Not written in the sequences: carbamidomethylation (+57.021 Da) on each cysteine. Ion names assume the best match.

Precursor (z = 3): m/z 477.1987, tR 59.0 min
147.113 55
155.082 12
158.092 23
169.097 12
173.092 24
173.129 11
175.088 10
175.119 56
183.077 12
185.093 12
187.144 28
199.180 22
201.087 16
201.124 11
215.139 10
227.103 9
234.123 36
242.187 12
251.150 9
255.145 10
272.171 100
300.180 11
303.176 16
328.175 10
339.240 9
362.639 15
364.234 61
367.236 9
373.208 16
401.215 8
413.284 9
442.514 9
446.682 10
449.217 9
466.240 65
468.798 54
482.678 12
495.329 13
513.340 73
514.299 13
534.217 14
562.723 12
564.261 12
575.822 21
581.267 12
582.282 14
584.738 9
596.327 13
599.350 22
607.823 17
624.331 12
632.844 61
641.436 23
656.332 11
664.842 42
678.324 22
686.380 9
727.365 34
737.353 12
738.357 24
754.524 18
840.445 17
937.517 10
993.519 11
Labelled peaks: 175.119 y_1, 303.176 y_3, 466.240 y_4, 581.267 y_5, 678.324 y_6, 534.217 y_9²⁺, 584.738 y_10²⁺, 482.678 b_8²⁺, 158.092 y_1-NH3, 449.217 y_4-NH3, 234.123 a_2
Best match: NFTDVHPDYGAR + a calcium ion in place of two protons (+37.947 Da) (site open)
How sure: 90%
Close rivals: -
Source protein: Catalase (Cat, P04762)
Protein positions: 481-492
Organism: Rattus norvegicus

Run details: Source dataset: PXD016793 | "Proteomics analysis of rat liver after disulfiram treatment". Sample origin: Rattus norvegicus. Recorded for this sample: strain: Sprague-Dawley; material: liver; treatment: none (standard diet alone); dose: 0 mg/kg body weight; medium: standard diet; time: 12 weeks. Digestion enzyme: trypsin. Instrument: Q Exactive (fragmentation by HCD).